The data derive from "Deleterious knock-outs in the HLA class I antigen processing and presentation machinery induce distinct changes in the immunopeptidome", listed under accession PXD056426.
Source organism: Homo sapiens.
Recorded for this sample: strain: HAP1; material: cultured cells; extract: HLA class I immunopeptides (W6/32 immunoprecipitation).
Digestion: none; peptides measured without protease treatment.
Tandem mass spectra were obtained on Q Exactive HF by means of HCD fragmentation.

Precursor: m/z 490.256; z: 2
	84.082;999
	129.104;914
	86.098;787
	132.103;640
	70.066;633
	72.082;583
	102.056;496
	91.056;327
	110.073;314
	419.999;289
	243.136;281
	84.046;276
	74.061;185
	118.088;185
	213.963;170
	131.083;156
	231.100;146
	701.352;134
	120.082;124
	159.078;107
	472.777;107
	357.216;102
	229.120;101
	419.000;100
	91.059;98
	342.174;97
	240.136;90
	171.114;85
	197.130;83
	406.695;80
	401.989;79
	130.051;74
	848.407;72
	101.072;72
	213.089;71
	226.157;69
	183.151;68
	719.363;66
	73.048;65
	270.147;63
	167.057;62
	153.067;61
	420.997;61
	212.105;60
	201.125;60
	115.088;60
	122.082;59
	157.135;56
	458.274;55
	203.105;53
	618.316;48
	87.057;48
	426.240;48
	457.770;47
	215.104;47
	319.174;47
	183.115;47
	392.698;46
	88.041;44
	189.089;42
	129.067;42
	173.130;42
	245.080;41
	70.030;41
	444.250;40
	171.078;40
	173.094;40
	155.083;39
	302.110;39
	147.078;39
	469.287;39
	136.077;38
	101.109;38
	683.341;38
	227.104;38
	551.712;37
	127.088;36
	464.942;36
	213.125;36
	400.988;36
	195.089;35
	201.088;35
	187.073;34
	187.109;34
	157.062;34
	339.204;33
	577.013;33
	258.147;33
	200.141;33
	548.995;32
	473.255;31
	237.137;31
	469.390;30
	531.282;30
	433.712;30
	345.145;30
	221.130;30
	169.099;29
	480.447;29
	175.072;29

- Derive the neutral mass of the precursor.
  978.497 Da = 2 × (m/z − 1.00728).

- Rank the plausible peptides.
  KEVSSSTEL (confidence 0.99)

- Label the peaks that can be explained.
  132.103: y1; 258.147: b2; 357.216: b3; 444.250: b4; 531.282: b5; 618.316: b6; 719.363: b7; 848.407: b8; 243.136: y2-H2O; 240.136: b2-H2O; 339.204: b3-H2O; 426.240: b4-H2O; 701.352: b7-H2O; 101.109: a1; 72.082: immonium V; 74.061: immonium T; 84.046: immonium E-H2O; 84.082: immonium K-NH3; 86.098: immonium L/I; 102.056: immonium E

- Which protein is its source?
  1-phosphatidylinositol 4,5-bisphosphate phosphodiesterase gamma-1 (PLCG1, P19174), residues 536 to 544.

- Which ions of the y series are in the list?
  y1.

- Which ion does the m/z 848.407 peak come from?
  m/z 848.407 is labelled b8, which refers to the first 8 residues (KEVSSSTE), charge 1+.